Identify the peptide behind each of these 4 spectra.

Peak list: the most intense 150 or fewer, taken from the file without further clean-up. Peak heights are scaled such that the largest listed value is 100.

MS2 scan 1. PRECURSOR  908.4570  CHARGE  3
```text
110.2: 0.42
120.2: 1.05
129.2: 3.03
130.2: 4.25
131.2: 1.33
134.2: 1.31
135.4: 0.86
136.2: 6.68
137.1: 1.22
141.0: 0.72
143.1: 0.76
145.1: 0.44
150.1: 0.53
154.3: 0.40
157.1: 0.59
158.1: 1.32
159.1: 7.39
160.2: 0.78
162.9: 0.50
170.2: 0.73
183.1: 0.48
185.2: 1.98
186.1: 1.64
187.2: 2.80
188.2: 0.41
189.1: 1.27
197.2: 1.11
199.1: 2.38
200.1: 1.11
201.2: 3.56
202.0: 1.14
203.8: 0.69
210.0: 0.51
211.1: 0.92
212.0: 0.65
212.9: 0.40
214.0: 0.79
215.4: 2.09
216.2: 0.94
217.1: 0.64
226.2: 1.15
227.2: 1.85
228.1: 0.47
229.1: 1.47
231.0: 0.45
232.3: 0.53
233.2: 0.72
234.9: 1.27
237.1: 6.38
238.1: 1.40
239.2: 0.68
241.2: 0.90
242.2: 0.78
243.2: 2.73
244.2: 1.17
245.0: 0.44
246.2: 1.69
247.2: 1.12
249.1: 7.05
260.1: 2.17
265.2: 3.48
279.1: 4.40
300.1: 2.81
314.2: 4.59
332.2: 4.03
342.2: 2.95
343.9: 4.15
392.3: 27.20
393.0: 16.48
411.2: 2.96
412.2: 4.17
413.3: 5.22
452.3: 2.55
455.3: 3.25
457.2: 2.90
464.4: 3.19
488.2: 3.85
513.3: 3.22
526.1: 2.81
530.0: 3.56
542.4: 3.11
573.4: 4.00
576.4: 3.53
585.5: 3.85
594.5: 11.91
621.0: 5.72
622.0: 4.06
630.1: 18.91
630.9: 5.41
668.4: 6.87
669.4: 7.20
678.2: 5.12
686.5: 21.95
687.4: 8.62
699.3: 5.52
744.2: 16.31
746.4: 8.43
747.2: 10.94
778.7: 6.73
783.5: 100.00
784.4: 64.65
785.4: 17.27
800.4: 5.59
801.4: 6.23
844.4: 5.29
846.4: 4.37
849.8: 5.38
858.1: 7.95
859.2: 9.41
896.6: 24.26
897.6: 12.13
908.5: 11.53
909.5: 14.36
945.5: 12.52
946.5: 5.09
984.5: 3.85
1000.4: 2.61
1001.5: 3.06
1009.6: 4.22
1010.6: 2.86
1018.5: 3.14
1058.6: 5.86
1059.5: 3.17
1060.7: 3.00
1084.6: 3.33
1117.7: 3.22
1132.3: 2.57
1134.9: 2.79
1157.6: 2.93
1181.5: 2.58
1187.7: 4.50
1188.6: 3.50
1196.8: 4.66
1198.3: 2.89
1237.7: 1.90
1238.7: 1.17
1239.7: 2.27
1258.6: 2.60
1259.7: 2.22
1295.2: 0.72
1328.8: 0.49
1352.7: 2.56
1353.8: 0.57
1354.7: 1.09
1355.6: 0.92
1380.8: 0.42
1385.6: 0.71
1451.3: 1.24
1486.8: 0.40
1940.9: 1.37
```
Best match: KDGNASGTTLLEALDC[+125.0477]ILPPTRPTD
Probability correct: 90%
Not ruled out: none
Measured neutral mass: 2722.349 Da
Fragment matches:
m/z 314.2: y(3)-H2O
m/z 332.2: y(3)
m/z 343.9: y(6)(2+)
m/z 392.3: y(7)(2+)
m/z 488.2: y(4)
m/z 530.0: b(11)(2+)
m/z 573.4: b(6)
m/z 594.5: b(12)(2+)
m/z 630.1: b(13)(2+)
m/z 668.4: y(6)-H2O
m/z 669.4: y(6)-NH3
m/z 686.5: b(14)(2+) or y(6)
m/z 744.2: b(15)(2+)
m/z 783.5: y(7)
m/z 784.4: y(7)+i
m/z 858.1: b(16)(2+)
m/z 896.6: y(8)
m/z 897.6: y(8)+i
m/z 945.5: b(10)
m/z 1009.6: y(9)
m/z 1058.6: b(11)
m/z 1059.5: b(11)+i
m/z 1187.7: b(12)
m/z 1188.6: b(12)+i
m/z 1196.8: b(22)(2+)
m/z 1258.6: b(13)
m/z 1259.7: b(13)+i
m/z 1352.7: y(11)

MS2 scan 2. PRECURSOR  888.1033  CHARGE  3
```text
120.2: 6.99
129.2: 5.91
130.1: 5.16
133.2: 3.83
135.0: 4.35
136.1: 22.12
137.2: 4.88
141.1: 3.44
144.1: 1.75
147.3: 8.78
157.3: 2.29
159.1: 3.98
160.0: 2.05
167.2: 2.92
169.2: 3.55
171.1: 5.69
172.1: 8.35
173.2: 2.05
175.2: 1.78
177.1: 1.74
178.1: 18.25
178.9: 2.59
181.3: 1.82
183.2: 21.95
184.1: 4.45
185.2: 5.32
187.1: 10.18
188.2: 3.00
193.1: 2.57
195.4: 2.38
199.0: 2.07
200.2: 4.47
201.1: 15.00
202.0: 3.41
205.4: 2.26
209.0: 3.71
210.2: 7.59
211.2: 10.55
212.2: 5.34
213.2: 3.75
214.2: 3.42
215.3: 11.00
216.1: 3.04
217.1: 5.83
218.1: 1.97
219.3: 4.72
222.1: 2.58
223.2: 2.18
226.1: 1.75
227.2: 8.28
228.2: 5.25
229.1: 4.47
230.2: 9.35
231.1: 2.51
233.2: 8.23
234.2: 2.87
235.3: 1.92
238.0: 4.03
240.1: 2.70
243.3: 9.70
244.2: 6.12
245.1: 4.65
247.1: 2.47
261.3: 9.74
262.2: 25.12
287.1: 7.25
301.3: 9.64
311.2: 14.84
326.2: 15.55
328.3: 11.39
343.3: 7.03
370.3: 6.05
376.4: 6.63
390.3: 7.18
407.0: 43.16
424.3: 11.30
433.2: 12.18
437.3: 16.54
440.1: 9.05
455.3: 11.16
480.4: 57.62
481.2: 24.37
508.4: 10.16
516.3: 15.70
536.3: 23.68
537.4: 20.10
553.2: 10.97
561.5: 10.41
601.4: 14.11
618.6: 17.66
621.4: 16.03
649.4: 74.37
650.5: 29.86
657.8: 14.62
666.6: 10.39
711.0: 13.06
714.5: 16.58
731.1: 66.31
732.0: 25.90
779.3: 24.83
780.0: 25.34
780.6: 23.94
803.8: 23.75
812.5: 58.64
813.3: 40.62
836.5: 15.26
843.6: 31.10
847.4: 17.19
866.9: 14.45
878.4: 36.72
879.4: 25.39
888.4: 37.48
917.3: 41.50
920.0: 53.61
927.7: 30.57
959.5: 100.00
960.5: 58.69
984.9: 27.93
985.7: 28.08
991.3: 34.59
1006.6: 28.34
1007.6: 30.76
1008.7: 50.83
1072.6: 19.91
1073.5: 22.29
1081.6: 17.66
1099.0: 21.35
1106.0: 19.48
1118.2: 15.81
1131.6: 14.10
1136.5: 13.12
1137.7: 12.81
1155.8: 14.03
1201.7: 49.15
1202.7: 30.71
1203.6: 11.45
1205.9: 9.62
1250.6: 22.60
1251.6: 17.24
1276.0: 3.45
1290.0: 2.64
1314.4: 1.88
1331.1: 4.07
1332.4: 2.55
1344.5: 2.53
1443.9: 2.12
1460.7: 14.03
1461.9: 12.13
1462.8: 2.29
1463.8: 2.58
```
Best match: HGLEVIYM[+15.9949]IEPIDEYC[+125.0477]VQQLK isolated at M+1
Probability correct: 90%
Not ruled out: none
Measured neutral mass: 2661.288 Da (M+1 peak)
Fragment matches:
m/z 129.2: y(1)-H2O
m/z 136.1: Y immonium
m/z 147.3: y(1)
m/z 167.2: a(2)
m/z 219.3: b(4)(2+)
m/z 370.3: y(3)-H2O
m/z 407.0: b(7)(2+)
m/z 437.3: b(4)
m/z 480.4: b(8)(2+)
m/z 508.4: a(5)
m/z 516.3: y(4)
m/z 536.3: b(5)
m/z 601.4: b(10)(2+)
m/z 649.4: b(6)
m/z 650.5: b(6)+i
m/z 731.1: y(11)(2+)
m/z 812.5: b(7)
m/z 843.6: y(6)
m/z 959.5: b(8)
m/z 960.5: b(8)+i
m/z 1006.6: y(7)
m/z 1072.6: b(9)
m/z 1073.5: b(17)(2+)
m/z 1201.7: b(10) or b(19)(2+)
m/z 1250.6: y(9)
m/z 1251.6: y(9)+i
m/z 1460.7: y(11)
m/z 1461.9: y(11)+i

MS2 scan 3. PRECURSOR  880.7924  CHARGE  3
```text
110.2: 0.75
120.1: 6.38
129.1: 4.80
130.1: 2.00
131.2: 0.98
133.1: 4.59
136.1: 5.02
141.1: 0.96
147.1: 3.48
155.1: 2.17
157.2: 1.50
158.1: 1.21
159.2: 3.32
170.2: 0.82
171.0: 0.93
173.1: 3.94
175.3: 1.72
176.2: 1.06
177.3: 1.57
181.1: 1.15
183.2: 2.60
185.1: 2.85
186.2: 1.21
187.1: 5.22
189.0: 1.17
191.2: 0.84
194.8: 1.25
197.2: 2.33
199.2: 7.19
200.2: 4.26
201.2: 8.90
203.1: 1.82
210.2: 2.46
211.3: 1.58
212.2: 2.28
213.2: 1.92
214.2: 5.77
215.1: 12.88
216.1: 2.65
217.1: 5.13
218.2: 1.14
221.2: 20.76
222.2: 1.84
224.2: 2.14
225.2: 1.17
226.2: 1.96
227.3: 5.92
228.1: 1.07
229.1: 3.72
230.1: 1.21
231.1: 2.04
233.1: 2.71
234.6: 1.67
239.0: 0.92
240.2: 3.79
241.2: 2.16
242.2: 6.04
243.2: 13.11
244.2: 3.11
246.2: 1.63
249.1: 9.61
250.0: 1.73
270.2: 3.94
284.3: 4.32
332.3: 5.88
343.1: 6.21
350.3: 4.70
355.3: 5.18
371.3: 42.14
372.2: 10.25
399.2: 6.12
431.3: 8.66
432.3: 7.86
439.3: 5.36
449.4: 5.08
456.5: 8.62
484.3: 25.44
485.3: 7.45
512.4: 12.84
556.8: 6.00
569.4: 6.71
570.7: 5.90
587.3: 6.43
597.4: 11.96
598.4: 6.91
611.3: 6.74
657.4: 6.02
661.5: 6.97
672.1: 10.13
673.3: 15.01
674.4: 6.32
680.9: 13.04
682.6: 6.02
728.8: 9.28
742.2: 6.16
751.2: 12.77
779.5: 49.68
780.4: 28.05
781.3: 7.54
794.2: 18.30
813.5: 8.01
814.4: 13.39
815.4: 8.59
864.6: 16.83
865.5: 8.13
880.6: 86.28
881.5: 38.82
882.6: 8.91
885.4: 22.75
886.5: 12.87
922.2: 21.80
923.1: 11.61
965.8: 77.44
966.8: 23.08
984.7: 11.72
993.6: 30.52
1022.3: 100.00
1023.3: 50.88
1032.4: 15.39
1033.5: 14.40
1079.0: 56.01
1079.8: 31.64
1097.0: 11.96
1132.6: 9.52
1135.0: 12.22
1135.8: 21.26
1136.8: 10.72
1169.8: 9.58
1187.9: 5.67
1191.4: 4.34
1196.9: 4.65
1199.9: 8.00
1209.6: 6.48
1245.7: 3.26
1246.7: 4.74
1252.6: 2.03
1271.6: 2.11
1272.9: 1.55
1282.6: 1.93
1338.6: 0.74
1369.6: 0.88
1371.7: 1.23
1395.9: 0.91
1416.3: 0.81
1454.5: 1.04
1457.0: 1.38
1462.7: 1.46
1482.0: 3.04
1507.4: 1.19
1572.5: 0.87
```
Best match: LEQLILSDTGISSLHFPDAGIGC[+125.0477]K isolated at M+1
Probability correct: 90%
Not ruled out: TFTVTEKPEVIDASELTPAVTTYK, 5%
Measured neutral mass: 2639.355 Da (M+1 peak)
Fragment matches (best match):
m/z 120.1: F immonium
m/z 129.1: y(1)-H2O
m/z 147.1: y(1)
m/z 215.1: a(2)
m/z 243.2: b(2)
m/z 371.3: b(3)
m/z 372.2: b(3)+i
m/z 484.3: b(4)
m/z 485.3: b(4)+i
m/z 569.4: a(5)
m/z 597.4: b(5)
m/z 673.3: y(6)
m/z 674.4: y(6)+i
m/z 728.8: y(13)(2+)
m/z 779.5: b(7)-H2O
m/z 780.4: b(7)-H2O+i
m/z 814.4: y(15)(2+)
m/z 864.6: y(16)(2+)
m/z 885.4: y(8)
m/z 886.5: y(8)+i
m/z 922.2: y(17)(2+)
m/z 965.8: y(18)(2+)
m/z 1022.3: y(19)(2+)
m/z 1032.4: y(9)
m/z 1079.0: y(20)(2+)
m/z 1135.0: y(21)(2+)
m/z 1169.8: y(10)

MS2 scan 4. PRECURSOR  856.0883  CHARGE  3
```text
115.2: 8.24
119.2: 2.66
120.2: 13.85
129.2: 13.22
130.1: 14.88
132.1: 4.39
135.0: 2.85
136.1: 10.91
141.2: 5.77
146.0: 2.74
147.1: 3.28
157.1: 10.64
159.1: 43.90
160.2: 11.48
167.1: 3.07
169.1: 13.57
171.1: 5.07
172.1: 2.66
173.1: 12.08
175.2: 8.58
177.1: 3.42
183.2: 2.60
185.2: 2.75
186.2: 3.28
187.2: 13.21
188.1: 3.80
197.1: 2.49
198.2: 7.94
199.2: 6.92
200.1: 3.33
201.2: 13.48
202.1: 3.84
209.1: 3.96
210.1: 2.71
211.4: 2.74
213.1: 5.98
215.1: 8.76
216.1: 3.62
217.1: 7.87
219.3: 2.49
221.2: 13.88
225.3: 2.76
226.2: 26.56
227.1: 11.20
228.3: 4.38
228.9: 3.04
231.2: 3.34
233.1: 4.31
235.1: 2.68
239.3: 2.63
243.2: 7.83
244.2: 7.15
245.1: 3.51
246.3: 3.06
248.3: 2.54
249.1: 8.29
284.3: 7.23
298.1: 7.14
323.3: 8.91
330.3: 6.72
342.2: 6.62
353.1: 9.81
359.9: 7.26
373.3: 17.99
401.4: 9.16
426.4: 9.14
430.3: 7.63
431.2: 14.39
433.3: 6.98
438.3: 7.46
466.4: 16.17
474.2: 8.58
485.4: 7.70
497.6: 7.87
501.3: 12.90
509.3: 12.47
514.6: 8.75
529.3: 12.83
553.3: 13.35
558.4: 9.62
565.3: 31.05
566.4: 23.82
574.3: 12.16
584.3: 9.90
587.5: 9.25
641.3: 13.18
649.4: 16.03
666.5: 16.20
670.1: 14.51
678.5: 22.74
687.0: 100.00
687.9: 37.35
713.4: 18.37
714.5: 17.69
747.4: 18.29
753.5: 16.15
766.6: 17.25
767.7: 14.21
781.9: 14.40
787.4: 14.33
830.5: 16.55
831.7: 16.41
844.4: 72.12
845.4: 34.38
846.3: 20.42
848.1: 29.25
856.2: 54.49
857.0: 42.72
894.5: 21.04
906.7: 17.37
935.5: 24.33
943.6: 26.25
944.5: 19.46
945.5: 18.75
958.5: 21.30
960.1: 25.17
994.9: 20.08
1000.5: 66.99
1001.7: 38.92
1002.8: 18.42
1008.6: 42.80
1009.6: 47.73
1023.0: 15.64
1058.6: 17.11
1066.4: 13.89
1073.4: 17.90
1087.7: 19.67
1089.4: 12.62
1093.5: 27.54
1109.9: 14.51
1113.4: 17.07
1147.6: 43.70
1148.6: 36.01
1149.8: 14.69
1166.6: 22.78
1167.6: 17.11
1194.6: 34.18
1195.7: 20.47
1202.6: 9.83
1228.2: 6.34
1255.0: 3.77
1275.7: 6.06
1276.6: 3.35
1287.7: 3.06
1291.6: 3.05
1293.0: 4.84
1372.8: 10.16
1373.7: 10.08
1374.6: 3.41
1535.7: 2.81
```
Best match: TNHLVTVEGGWPQFGVGAEIC[+125.0477]AR
Probability correct: 90%
Not ruled out: none
Measured neutral mass: 2565.243 Da
Fragment matches:
m/z 120.2: F immonium
m/z 159.1: W immonium
m/z 175.2: y(1)
m/z 177.1: b(3)(2+)
m/z 198.2: b(2)-H2O
m/z 353.1: b(3)
m/z 466.4: b(4)
m/z 474.2: y(3)
m/z 565.3: b(5)
m/z 574.3: y(10)(2+)
m/z 587.5: y(4)
m/z 649.4: b(6)-NH3
m/z 666.5: b(6)
m/z 687.0: y(12)(2+)
m/z 747.4: b(7)-H2O
m/z 787.4: y(6)
m/z 844.4: y(7)
m/z 845.4: y(7)+i
m/z 894.5: b(8)
m/z 943.6: y(8)
m/z 944.5: y(8)+i
m/z 1000.5: y(9)
m/z 1008.6: b(10)
m/z 1147.6: y(10)
m/z 1148.6: y(10)+i
m/z 1194.6: b(11)
m/z 1195.7: b(11)+i
m/z 1275.7: y(11)
m/z 1276.6: y(11)+i
m/z 1291.6: b(12)
m/z 1372.8: y(12)
m/z 1373.7: y(12)+i

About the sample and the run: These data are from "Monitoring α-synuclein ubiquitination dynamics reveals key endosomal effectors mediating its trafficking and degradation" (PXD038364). The sample analysed here came from Homo sapiens. The study asks how newly ubiquitinated alpha-synuclein is trafficked and degraded, using a fluorescence complementation assay in living cells. Alpha-synuclein immunoprecipitates from HEK293 cells co-expressing alpha-synuclein with wild-type or conjugation-deficient (deltaGG) ubiquitin were analysed by label-free LC-MS/MS to find interacting proteins and ubiquitin chain types. For digestion, trypsin was used. Fragment tolerance: 0.5 m/z.